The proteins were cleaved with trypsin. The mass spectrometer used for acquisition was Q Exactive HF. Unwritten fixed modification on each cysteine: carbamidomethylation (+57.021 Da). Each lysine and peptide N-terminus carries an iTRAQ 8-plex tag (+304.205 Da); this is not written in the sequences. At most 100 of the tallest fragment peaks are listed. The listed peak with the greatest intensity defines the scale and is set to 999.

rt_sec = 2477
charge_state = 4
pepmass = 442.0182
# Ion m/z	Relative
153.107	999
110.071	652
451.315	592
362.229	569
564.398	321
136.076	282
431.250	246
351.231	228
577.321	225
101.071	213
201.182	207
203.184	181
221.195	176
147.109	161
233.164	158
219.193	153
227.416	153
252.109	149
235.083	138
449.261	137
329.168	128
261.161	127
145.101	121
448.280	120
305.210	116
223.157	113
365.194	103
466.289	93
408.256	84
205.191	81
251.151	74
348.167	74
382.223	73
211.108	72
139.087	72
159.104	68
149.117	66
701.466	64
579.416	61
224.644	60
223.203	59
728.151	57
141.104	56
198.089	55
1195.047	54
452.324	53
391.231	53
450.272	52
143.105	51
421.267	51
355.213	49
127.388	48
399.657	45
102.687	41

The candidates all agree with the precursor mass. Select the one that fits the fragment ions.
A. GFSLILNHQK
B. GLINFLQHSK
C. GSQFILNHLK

The peptide is GSQFILNHLK (C). Matches among the b and y ions: 2 for A, 3 for B and 8 for C.

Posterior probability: 99%
Fragment matches:
101.071,immonium Q
110.071,immonium H
305.210,cleaved tag
351.231,y3++
362.229,b1
408.256,y4++
421.267,a2
431.250,b2-H2O
449.261,b2
451.315,y1
564.398,y2
577.321,b3
701.466,y3